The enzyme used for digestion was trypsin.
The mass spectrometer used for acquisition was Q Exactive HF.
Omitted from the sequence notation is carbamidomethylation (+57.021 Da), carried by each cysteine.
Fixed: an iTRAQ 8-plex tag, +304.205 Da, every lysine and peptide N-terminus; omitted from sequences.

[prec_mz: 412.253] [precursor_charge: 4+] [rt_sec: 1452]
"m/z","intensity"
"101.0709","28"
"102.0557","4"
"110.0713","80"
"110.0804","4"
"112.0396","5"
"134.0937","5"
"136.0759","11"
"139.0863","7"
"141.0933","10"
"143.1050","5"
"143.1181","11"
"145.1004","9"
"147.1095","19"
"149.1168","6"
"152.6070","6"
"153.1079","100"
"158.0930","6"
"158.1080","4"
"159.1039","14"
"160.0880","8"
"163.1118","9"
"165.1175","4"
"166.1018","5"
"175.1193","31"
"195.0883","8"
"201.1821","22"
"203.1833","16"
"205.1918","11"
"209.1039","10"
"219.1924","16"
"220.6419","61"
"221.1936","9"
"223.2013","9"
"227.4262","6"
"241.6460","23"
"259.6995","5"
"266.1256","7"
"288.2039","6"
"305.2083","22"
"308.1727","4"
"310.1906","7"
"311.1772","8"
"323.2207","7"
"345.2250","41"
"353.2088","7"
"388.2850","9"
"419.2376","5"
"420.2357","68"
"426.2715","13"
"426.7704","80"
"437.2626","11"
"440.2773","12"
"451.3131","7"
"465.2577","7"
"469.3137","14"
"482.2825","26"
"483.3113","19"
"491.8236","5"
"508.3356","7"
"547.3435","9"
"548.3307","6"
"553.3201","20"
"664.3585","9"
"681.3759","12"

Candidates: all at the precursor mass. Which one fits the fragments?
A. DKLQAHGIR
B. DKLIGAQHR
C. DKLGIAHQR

A
b and y ion matches: 11 for A, 5 for B and 5 for C.

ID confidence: confident
Fragment matches: y(1) 175.1193; y(2) 288.2039; y(3) 345.2250; y(4) 482.2825; y(4)(2+) 241.6460; y(5) 553.3201; y(6) 681.3759; b(1) 420.2357; b(2)(2+) 426.7704; b(3)(2+) 483.3113; b(4)(2+) 547.3435; y(1)-17 158.0930; y(4)-17 465.2577; y(6)-17 664.3585; int HG 195.0883; int AH 209.1039; int AHG 266.1256; int HGI 308.1727; immonium Q 101.0709; immonium H 110.0713